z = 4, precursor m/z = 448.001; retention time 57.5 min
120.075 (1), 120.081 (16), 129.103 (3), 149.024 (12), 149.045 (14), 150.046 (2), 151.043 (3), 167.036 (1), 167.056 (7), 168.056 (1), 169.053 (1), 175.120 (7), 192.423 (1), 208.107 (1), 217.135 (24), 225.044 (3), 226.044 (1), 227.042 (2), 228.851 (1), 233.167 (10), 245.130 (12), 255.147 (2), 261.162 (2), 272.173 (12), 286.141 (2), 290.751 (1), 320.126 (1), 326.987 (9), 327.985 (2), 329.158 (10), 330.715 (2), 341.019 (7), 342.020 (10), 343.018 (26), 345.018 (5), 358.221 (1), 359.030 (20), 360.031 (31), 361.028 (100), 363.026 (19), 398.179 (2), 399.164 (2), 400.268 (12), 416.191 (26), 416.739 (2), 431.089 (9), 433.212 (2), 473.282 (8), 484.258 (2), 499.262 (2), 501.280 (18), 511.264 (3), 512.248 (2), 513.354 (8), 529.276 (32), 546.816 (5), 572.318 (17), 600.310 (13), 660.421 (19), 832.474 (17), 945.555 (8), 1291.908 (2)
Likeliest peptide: RGDSLAPFLGDFLKPR
ID confidence: 99%
Theoretical neutral mass: 1787.9683 Da
Matched intensity: 42%
Source protein: Small RNA 2'-O-methyltransferase (HENMT1, Q5T8I9)
Observed mass: 1787.975 Da
Order not shown by the fragments: R1-D3, G10-D11
What each peak is:
* 120.081 = imm. F
* 175.120 = y1
* 255.147 = y2-NH3
* 272.173 = y2
* 286.141 = LGD internal
* 320.126 = GDF internal
* 329.158 = b3
* 330.715 = y5(2+)
* 398.179 = b4-H2O
* 399.164 = b4-NH3
* 400.268 = y3
* 416.191 = b4
* 416.739 = y7(2+)
* 433.212 = FLGD internal
* 473.282 = y8(2+)
* 499.262 = b10-NH3(2+)
* 501.280 = a5
* 511.264 = b5-H2O
* 512.248 = b5-NH3
* 513.354 = y4
* 529.276 = b5
* 546.816 = y9(2+)
* 572.318 = a6
* 600.310 = b6
* 660.421 = y5
* 832.474 = y7
* 945.555 = y8

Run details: The biological source of the sample is Homo sapiens. MS2 fragmentation method: HCD.